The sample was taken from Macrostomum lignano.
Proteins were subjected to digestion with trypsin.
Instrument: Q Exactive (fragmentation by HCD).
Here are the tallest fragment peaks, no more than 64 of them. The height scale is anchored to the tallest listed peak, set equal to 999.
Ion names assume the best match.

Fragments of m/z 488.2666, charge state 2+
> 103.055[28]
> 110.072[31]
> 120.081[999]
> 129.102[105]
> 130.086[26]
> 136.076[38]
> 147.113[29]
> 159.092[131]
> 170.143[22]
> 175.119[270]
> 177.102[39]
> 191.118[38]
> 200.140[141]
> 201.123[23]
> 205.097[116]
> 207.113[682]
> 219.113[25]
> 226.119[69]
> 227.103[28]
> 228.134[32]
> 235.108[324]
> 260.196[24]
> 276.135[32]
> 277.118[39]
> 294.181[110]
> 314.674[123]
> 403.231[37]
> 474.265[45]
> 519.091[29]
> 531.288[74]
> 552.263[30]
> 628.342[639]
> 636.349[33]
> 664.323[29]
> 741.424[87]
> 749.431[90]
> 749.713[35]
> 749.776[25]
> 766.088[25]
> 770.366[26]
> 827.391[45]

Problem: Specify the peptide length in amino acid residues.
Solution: A total of 8 residues.

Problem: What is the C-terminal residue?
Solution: It is arginine (R).

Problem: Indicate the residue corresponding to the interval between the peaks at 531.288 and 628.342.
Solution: The gap is 97.054, which matches proline (P), residue mass 97.053.

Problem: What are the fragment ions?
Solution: 175.12 is y1; 403.23 is y3; 531.29 is y4; 628.34 is y5; 314.67 is y5(2+); 741.42 is y6; 235.11 is b2; 207.11 is a2; 226.12 is int. PQ; 120.08 is Imm-F

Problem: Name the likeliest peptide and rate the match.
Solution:
1) SFLPQLDR	near certain

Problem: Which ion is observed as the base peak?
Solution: You are looking at Imm-F at m/z 120.081, which corresponds to the immonium ion of phenylalanine.

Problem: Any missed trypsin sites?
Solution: No missed sites.

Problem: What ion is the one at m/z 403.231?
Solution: m/z 403.231 is identified as y3, representing the last 3 residues (LDR), charge 1+.

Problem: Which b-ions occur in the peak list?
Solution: b2.